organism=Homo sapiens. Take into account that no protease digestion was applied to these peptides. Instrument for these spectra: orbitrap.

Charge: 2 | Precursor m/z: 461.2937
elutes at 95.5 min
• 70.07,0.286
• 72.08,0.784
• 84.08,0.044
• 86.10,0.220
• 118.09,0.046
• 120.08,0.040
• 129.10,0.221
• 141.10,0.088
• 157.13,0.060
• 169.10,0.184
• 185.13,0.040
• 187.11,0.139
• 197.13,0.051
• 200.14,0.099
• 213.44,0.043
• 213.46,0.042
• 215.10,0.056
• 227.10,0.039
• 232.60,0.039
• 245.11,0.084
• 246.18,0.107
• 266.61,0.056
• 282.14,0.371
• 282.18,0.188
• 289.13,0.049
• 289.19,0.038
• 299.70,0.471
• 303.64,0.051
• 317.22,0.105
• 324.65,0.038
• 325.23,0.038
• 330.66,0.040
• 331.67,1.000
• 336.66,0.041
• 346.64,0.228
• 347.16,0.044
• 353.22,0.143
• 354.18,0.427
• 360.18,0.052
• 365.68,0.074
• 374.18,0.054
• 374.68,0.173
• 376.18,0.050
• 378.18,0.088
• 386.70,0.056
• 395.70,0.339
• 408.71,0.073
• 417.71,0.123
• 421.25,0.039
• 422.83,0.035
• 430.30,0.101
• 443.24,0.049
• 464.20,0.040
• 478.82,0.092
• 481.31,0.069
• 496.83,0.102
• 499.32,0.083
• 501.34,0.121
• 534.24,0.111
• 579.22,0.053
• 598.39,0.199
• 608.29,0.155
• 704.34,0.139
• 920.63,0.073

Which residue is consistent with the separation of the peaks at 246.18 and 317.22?
Delta = 71.04; match: alanine (A) (residue mass 71.04).

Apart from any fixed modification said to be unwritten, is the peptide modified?
Yes, this peptide carries cyclisation to pyroglutamate on the N-terminus.

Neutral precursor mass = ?
Neutral mass: 920.573 Da; formula: (m/z − 1.00728) × 2.

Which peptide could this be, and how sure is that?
{"(pyro)-QLVPALAKV": 0.99}

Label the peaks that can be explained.
70.07 immonium P; 72.08 immonium V; 84.08 immonium K-NH3; 86.10 immonium L/I; 118.09 y1; 197.13 a2; 246.18 y2; 282.18 int. PAL; 299.70 y6²⁺; 317.22 y3; 353.22 int. PALA; 421.25 b4; 430.30 y4; 481.31 int. PALAK; 501.34 y5; 598.39 y6

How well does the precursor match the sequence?
Expected m/z 461.2920; deviation +3.6 ppm.

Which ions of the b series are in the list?
b4.